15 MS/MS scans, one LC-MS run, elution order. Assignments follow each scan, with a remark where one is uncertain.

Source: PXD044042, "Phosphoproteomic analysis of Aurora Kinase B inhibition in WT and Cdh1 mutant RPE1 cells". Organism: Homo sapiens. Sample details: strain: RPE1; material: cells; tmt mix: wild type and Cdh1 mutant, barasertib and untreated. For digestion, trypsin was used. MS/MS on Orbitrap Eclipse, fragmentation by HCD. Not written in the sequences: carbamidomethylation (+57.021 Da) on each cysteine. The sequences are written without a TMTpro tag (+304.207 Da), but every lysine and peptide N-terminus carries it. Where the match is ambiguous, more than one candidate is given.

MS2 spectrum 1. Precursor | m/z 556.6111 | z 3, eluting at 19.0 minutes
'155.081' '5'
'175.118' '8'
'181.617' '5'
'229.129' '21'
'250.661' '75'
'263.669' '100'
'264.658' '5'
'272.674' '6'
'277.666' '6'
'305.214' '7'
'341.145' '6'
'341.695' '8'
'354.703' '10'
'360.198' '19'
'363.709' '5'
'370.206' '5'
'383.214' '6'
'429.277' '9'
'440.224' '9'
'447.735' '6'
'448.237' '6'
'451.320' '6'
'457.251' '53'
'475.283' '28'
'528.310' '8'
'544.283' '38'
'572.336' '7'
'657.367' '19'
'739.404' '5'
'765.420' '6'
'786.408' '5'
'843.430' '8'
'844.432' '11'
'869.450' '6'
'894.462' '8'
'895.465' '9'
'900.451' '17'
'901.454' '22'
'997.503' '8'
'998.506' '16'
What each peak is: 175.118: y1 +R, 360.198: y4 +GAG, 457.251: y5 +P, 229.129: y5^2, 544.283: y6 +S, 657.367: y7 +L, 786.408: y8 +E, 843.430: y9 +G, 900.451: y10 +G, 997.503: y11 +P, 440.224: y5-NH3, 475.283: b2-H3PO4, 572.336: b3-H3PO4, 341.145: int. PGGE, 305.214: intact tag, 844.432: y9 M+1, 901.454: y10 M+1, 998.506: y11 M+1
Peptide matches:
#1 TS(ph)PPGGELSPGAGR at M+1 (0.70)
#2 T(ph)SPPGGELSPGAGR at M+1 (0.30)
Too few site-determining ions to place the modification firmly.
Protein: Forkhead box protein C2 (FOXC2, Q99958)
Position in protein: 280-293

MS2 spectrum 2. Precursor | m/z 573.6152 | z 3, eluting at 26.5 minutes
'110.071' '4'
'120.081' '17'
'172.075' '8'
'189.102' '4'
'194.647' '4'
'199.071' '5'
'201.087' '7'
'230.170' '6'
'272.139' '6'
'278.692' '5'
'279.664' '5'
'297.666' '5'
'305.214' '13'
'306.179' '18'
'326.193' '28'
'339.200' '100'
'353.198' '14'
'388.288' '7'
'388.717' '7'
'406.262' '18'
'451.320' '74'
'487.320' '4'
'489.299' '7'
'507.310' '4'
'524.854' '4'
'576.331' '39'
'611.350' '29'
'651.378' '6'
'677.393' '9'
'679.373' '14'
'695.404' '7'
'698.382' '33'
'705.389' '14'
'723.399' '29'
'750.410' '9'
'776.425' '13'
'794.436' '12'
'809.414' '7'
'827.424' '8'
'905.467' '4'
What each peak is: 451.320: y1 +K, 611.350: y2 +C, 306.179: y2^2, 698.382: y3 +S, 827.424: y4 +E, 406.262: b1 +T, 507.310: b2 +T, 297.666: y2-NH3^2, 809.414: y4-H2O, 489.299: b2-H2O, 576.331: b3-H3PO4, 723.399: b4-H3PO4, 794.436: b5-H3PO4, 201.087: int. AE, 120.081: immonium F, 305.214: intact tag
Peptide matches:
#1 TTS(ph)FAESCK (0.85)
#2 TT(ph)SFAESCK (0.15)
Too few site-determining ions to place the modification firmly.
Mods: phosphorylation on S3
Protein: Glycogen synthase kinase-3 beta (GSK3B, P49841)
Position in protein: 7-15
Stretches of unproven order: S3-A5

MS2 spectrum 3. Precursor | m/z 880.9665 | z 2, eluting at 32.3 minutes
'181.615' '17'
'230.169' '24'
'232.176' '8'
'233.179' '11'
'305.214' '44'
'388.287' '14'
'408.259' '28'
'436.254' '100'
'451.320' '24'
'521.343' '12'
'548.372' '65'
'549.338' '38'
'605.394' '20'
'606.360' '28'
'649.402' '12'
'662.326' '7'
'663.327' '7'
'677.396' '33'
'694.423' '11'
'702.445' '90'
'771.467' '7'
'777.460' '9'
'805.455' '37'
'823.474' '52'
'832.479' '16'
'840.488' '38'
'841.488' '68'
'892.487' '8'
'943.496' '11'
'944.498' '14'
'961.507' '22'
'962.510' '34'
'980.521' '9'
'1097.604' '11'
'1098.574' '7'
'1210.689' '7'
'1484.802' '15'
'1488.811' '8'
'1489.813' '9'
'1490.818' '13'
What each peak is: 451.320: y1 +K, 548.372: y2 +P, 605.394: y3 +G, 702.445: y4 +P, 436.254: b1 +M, 549.338: b2 +I, 606.360: b3 +G, 677.396: b4 +A, 805.455: b5 +Q, 892.487: b6 +S, 771.467: y5-H3PO4, 961.507: b7-H3PO4, 408.259: a1, 521.343: a2, 649.402: a4, 777.460: a5, 305.214: intact tag
Peptide matches:
#1 MIGAQSS(ph)PGPK (0.99)
Mods: phosphorylation on S7
Protein: Triple functional domain protein (TRIO, O75962)
Position in protein: 1757-1767
Peptide ends: one end was not made by the enzyme
Stretches of unproven order: none

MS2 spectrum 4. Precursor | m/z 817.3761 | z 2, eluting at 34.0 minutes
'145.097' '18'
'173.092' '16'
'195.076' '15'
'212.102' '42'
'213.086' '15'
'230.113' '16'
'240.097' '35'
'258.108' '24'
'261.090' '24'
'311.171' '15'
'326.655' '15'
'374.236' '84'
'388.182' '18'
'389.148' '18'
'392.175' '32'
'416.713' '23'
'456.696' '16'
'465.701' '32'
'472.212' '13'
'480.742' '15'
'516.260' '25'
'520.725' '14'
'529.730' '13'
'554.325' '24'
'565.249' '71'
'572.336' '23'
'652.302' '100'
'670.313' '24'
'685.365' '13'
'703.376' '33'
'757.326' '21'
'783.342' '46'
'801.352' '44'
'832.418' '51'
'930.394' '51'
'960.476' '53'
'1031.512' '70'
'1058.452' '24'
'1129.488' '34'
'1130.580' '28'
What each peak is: 472.212: b1 +S(ph), 670.313: b3 +PT, 801.352: b4 +M, 930.394: b5 +E, 1058.452: b6 +Q, 1129.488: b7 +A, 388.182: y4-H2O, 572.336: b3-H3PO4, 652.302: b3-H2O, 703.376: b4-H3PO4, 783.342: b4-H2O, 832.418: b5-H3PO4, 960.476: b6-H3PO4, 1031.512: b7-H3PO4, 1130.580: b8-H3PO4, 145.097: int. TA-CO, 173.092: int. TA, 212.102: int. QT-H2O, 230.113: int. QT, 240.097: int. EQ-H2O, 258.108: int. EQ, 261.090: int. ME, 389.148: int. MEQ
Peptide matches:
#1 S(ph)PTMEQAVQTAS (0.99)
Mods: phosphorylation on S1
Protein: Protein LSM14 homolog A (LSM14A, Q8ND56)
Position in protein: 192-203
Peptide ends: one end was not made by the enzyme
Stretches of unproven order: P2-T3, V8-S12

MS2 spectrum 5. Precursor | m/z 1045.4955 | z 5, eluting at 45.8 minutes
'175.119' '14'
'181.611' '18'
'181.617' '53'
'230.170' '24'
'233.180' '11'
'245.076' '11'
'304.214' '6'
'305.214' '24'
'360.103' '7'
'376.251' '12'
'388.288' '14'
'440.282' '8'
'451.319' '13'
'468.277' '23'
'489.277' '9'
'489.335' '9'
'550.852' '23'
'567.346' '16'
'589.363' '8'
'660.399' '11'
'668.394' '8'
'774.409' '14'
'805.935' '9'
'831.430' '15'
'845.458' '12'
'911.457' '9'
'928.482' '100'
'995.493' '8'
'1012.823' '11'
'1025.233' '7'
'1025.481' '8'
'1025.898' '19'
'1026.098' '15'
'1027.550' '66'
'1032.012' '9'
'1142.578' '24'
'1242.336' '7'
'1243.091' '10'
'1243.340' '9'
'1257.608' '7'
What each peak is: 175.119: y1 +R, 489.277: y5, 774.409: y8 +PST, 831.430: y9 +G, 928.482: y10 +P, 1027.550: y11 +V, 1142.578: y12 +D, 1257.608: y13 +D, 845.458: y14^2 +K, 1032.012: y17^2 +EED, 468.277: b1 +Y, 567.346: b2 +V, 668.394: b3 +T, 550.852: b4^2 +K, 911.457: y10-NH3, 805.935: b9-H3PO4^2, 440.282: a1, 245.076: int. DE, 360.103: int. DDE, 305.214: intact tag
Peptide matches:
#1 YVTKPNS(ph)DDEDDGDEKEDDEEDKDDVPGPSTGGSLR at M+1 (0.90)
Mods: phosphorylation on S7
Protein: Ubiquitin carboxyl-terminal hydrolase 11 (USP11, P51784)
Position in protein: 642-677
Stretches of unproven order: P5-D19, E20-D22, P29-T31, G32-L35

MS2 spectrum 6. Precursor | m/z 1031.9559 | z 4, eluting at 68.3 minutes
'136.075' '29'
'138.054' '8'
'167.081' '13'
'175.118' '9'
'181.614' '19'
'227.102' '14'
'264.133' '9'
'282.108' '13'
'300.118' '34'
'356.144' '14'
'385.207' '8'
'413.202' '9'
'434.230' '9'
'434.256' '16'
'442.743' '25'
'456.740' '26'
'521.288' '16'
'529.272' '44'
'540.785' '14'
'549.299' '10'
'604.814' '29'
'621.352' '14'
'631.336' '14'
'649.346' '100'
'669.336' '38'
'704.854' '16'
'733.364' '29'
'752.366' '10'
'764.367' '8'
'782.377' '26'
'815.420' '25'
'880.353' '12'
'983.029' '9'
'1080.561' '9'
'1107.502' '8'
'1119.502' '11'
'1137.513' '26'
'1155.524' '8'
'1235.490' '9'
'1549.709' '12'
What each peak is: 175.118: y1 +R, 529.272: y4 +PQE, 880.353: y7 +PSS(ph), 1235.490: y10 +PEE, 434.256: b1 +E, 521.288: b2 +S, 649.346: b3 +Q, 1107.502: b7, 782.377: y7-H3PO4, 1137.513: y10-H3PO4, 1549.709: y14-H3PO4, 631.336: b3-H2O, 815.420: b5-H3PO4, 1080.561: b8-H3PO4, 621.352: a3, 227.102: int. PE, 282.108: int. PSD-H2O, 300.118: int. PSD, 356.144: int. PEE, 413.202: int. PSDL, 136.075: immonium Y
Peptide matches:
#1 ESQPS(ph)PPAQEAGYSTLAQSYPSDLPEEPSS(ph)PQER at M+1 (0.75)
#2 ESQPS(ph)PPAQEAGYSTLAQSYPSDLPEEPS(ph)SPQER at M+1 (0.15)
Too few site-determining ions to place the modification firmly.
Protein: Microtubule-associated protein 2 (MAP2, P11137)
Position in protein: 625-658

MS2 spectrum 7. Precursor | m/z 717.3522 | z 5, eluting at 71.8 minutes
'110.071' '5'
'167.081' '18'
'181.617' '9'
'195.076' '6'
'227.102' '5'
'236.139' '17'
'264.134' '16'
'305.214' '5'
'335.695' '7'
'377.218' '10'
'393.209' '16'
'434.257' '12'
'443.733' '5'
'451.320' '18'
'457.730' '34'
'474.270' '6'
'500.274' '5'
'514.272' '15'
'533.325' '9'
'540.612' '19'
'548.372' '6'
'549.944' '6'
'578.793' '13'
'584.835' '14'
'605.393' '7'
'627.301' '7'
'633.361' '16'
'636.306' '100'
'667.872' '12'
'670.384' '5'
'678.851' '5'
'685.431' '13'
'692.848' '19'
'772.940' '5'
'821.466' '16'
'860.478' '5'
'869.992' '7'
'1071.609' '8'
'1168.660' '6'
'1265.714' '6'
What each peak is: 451.320: y1 +K, 685.431: y3 +PH, 1071.609: y7, 1168.660: y8 +P, 584.835: y8^2, 1265.714: y9 +P, 633.361: y9^2, 434.257: b1 +E, 533.325: b2 +V, 670.384: b3 +H, 335.695: b3^2, 393.209: b4^2 +D, 457.730: b5^2 +E, 514.272: b6^2 +L, 578.793: b7^2 +E, 636.306: b8^2 +D, 692.848: b9^2 +L, 667.872: y10-H3PO4^2, 772.940: y12-H3PO4^2, 821.466: y13-H3PO4^2, 869.992: y14-H3PO4^2, 627.301: b8-H2O^2, 110.071: immonium H, 305.214: intact tag
Peptide matches:
#1 EVHDELEDLPS(ph)PPPPLS(ph)PPPTTSPHK at M+1 (0.99)
Mods: phosphorylation on S11 and phosphorylation on S17
Protein: Gephyrin (GPHN, Q9NQX3)
Position in protein: 178-203
Stretches of unproven order: P10-S17, P20-S23, P24-H25

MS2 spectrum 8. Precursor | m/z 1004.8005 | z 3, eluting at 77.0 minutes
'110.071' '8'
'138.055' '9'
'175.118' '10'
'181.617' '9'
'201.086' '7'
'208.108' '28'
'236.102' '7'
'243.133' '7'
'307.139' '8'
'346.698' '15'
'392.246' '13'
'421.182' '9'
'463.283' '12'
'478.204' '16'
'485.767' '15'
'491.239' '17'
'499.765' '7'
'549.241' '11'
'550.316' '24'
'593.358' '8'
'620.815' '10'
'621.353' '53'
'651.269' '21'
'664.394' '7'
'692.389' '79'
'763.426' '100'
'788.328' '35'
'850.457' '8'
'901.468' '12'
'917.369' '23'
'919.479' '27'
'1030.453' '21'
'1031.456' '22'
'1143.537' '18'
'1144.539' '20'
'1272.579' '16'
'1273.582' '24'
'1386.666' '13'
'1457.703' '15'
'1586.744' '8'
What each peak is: 175.118: y1 +R, 491.239: y4 +GVC, 651.269: y5 +C, 788.328: y6 +H, 917.369: y7 +E, 1030.453: y8 +L, 1143.537: y9 +L, 1272.579: y10 +E, 392.246: b1 +S, 463.283: b2 +A, 550.316: b3 +S, 621.353: b4 +A, 692.389: b5 +A, 763.426: b6 +A, 850.457: b7 +S, 919.479: b8-H3PO4, 593.358: a4, 664.394: a5, 201.086: int. AE, 243.133: int. LE, 110.071: immonium H, 1031.456: y8 M+1, 1144.539: y9 M+1, 1273.582: y10 M+1
Peptide matches:
#1 SASAAASS(ph)PAGGGAEALELLEHCGVCR (0.99)
Mods: phosphorylation on S8
Protein: Transcription intermediary factor 1-beta (TRIM28, Q13263)
Position in protein: 43-69
Peptide ends: one end was not made by the enzyme
Stretches of unproven order: S8-L17, G24-C26

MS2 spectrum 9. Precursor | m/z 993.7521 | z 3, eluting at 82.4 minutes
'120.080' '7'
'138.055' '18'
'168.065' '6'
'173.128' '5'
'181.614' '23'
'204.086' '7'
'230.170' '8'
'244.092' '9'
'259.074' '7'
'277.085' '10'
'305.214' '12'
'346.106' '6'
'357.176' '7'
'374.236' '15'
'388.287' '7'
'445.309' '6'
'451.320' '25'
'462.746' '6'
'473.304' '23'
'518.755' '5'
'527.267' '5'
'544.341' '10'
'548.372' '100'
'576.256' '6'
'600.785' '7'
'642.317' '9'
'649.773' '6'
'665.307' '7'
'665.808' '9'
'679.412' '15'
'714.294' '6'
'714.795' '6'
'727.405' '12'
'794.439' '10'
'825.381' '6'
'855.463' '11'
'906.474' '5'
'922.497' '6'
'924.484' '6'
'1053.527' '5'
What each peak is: 451.320: y1 +K, 548.372: y2 +P, 679.412: y3 +M, 794.439: y4 +D, 922.497: y5 +Q, 642.317: b3 +S(ph)VA, 473.304: b2-H3PO4, 544.341: b3-H3PO4, 825.381: b5-H3PO4, 244.092: int. QD, 259.074: int. EM(ox)-H2O, 277.085: int. EM(ox), 357.176: int. LQD, 120.080: immonium F, 305.214: intact tag
Peptide matches:
#1 S(ph)VAS(ph)NQS(ph)EM(ox)EFSSLQDMPK (0.25)
#2 S(ph)VAS(ph)NQSEM(ox)EFS(ph)SLQDMPK (0.25)
#3 S(ph)VAS(ph)NQSEM(ox)EFSS(ph)LQDMPK (0.20)
#4 S(ph)VASNQS(ph)EM(ox)EFS(ph)SLQDMPK (0.10)
Too few site-determining ions to place the modification firmly.

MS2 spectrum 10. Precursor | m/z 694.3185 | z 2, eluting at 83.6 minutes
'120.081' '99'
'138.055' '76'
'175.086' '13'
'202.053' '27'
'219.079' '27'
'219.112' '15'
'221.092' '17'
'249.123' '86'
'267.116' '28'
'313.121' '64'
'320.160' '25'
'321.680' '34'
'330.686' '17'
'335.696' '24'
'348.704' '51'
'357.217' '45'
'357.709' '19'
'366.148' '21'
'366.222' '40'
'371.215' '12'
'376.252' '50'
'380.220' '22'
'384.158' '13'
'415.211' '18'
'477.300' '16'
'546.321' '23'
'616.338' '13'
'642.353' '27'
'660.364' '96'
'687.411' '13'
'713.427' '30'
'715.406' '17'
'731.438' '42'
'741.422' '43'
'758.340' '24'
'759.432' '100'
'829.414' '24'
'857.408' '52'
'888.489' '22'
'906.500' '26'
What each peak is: 313.121: y2 +M(ox)F, 384.158: y3 +A, 376.252: b1 +A, 477.300: b2 +T, 758.340: b4 +S(ph)N, 857.408: b5 +V, 249.123: y2-CH4SO, 320.160: y3-CH4SO, 366.148: y3-H2O, 546.321: b3-H3PO4, 660.364: b4-H3PO4, 759.432: b5-H3PO4, 906.500: b6-H3PO4, 829.414: a5, 120.081: immonium F
Peptide matches:
#1 ATS(ph)NVFAM(ox)F (0.98)
Mods: phosphorylation on S3 and oxidation on M8
Peptide ends: one end was not made by the enzyme
Stretches of unproven order: S3-N4, M8-F9

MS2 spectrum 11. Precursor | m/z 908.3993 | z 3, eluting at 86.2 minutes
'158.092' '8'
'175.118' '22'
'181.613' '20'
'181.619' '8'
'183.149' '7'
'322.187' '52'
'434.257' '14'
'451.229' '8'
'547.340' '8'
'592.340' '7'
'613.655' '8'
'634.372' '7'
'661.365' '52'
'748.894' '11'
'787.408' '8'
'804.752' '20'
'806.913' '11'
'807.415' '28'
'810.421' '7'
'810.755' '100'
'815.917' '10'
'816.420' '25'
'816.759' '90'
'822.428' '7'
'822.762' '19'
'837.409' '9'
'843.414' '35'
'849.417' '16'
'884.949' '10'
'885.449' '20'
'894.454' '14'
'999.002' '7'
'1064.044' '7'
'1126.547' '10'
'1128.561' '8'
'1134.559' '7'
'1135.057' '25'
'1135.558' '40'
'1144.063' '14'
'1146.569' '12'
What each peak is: 175.118: y1 +R, 322.187: y2 +F, 451.229: y3 +E, 661.365: y5 +PL, 434.257: b1 +E, 547.340: b2 +L, 634.372: b3 +S, 158.092: y1-NH3, 787.408: y7-H3PO4, 592.340: b8-H3PO4^2
Peptide matches:
#1 ELSNS(ph)PLRENS(ph)FGS(ph)PLEFR (0.60)
#2 ELS(ph)NS(ph)PLRENSFGS(ph)PLEFR (0.20)
#3 ELS(ph)NSPLRENS(ph)FGS(ph)PLEFR (0.05)
Too few site-determining ions to place the modification firmly.
Protein: Serine/arginine repetitive matrix protein 2 (SRRM2, Q9UQ35)
Position in protein: 1316-1334

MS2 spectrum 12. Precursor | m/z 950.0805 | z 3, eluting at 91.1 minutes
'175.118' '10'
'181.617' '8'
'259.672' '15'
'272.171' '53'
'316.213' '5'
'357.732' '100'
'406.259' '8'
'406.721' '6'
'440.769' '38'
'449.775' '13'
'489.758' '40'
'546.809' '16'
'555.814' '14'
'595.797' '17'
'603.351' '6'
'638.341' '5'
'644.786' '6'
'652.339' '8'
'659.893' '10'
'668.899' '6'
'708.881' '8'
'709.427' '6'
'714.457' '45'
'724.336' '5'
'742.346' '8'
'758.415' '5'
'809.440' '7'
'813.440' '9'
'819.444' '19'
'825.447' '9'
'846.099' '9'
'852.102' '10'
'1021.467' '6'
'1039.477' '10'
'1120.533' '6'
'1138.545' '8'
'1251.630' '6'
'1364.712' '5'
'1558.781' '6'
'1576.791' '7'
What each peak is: 175.118: y1 +R, 272.171: y2 +P, 259.672: b2^2 +GR, 316.213: b3^2 +L, 406.721: b4^2 +T(ph), 644.786: b8^2, 742.346: y7-H3PO4, 714.457: b4-H3PO4, 357.732: b4-H3PO4^2, 406.259: b5-H3PO4^2, 489.758: b6-H3PO4^2, 595.797: b8-H3PO4^2, 652.339: b9-H3PO4^2, 708.881: b10-H3PO4^2, 758.415: b11-H3PO4^2
Peptide matches:
#1 GRLT(ph)PS(ph)PDIIVLS(ph)DNEASS(ph)PR (0.90)
#2 GRLT(ph)PS(ph)PDIIVLS(ph)DNEAS(ph)SPR (0.05)
Too few site-determining ions to place the modification firmly.
Mods: phosphorylation on T4, phosphorylation on S6, phosphorylation on S13 and phosphorylation on S19
Protein: Transcriptional repressor p66-beta (GATAD2B, Q8WXI9)
Position in protein: 117-137
Stretches of unproven order: G1-R2, P5-D8, I9-S19

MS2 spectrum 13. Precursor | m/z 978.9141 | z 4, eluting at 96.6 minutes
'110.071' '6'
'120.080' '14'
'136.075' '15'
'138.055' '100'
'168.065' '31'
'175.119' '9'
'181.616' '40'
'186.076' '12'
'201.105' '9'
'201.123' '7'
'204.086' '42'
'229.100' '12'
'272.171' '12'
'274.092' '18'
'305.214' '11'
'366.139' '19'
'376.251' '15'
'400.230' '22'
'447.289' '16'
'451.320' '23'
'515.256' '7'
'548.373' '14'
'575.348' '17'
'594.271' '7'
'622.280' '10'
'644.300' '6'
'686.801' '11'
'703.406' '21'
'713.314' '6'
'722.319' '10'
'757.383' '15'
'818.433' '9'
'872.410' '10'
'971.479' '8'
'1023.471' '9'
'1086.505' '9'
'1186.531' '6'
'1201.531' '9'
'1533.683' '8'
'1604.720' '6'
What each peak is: 175.119: y1 +R, 272.171: y2 +P, 400.230: y3 +Q, 515.256: y4 +D, 644.300: y5 +E, 757.383: y6 +L, 872.410: y7 +D, 971.479: y8 +V, 1086.505: y9 +D, 1201.531: y10 +D, 1533.683: y13 +GFQ, 1604.720: y14 +A, 1023.471: y18^2, 376.251: b1 +A, 447.289: b2 +A, 575.348: b3 +Q, 703.406: b4 +Q, 818.433: b5 +D, 120.080: immonium F, 305.214: intact tag
Peptide matches:
#1 AAQQDS(ph)DS(ph)DGEALGGNPMVAGFQDDVDLEDQPR at M+1 (0.98)
Mods: phosphorylation on S6 and phosphorylation on S8
Protein: Rab-like protein 6 (RABL6, Q3YEC7)
Position in protein: 420-452
Stretches of unproven order: S6-G15, N16-V19, G21-Q23

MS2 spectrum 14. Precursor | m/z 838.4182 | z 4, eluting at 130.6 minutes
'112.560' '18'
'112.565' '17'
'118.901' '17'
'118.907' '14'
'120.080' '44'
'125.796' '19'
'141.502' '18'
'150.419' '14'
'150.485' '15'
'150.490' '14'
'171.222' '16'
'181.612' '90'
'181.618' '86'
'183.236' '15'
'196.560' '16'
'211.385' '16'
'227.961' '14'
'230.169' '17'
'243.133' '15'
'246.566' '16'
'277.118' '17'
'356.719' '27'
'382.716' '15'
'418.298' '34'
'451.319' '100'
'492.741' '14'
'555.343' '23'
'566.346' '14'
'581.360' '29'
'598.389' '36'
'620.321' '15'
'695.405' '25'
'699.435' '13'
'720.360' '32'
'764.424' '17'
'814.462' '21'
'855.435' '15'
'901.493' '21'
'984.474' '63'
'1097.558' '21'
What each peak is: 451.319: y1 +K, 598.389: y2 +F, 699.435: y3 +T, 814.462: y4 +D, 901.493: y5 +S, 418.298: b1 +I, 581.360: b2 +Y, 695.405: b3 +N, 855.435: b4 +C, 984.474: b5 +E, 1097.558: b6 +L, 243.133: int. EL, 277.118: int. EF, 120.080: immonium F
Peptide matches:
#1 IYNCELENVAEFEGLTDFSDTFK at M+1 (0.99)
Mods: only the fixed ones
Protein: Myoferlin (MYOF, Q9NZM1)
Position in protein: 1480-1502
Stretches of unproven order: E7-F18

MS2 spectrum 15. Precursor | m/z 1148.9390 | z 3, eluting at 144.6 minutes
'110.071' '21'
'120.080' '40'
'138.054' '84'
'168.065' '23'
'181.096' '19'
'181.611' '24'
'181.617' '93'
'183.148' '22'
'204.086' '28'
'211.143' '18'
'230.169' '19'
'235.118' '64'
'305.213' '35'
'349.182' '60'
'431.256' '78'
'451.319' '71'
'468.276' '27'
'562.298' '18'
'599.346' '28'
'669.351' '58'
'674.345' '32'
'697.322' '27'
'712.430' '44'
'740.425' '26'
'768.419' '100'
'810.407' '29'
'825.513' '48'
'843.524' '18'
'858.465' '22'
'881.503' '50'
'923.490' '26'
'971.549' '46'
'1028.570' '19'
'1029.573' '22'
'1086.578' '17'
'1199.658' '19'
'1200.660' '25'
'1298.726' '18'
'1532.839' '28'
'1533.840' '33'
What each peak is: 349.182: y3 +SSR, 674.345: y6 +PLD, 858.465: y8 +LA, 971.549: y9 +L, 1086.578: y10 +D, 1199.658: y11 +L, 1298.726: y12 +V, 1532.839: y14 +PH, 697.322: b4, 810.407: b5 +L, 923.490: b6 +L, 431.256: b2-H3PO4, 599.346: b4-H3PO4, 712.430: b5-H3PO4, 825.513: b6-H3PO4, 562.298: int. PHVLD, 110.071: immonium H, 120.080: immonium F, 305.213: intact tag, 1200.660: y11 M+1, 1533.840: y14 M+1
Peptide matches:
#1 GS(ph)PALLPSTPTM(ox)PLFPHVLDLLAPLDSSR at M+2 (0.90)
Mods: phosphorylation on S2 and oxidation on M12
Protein: Zinc finger CCCH domain-containing protein 7B (ZC3H7B, Q9UGR2)
Position in protein: 216-244
Stretches of unproven order: G1-A4, P7-F15, P16-H17, L22-A23, P24-D26, S27-R29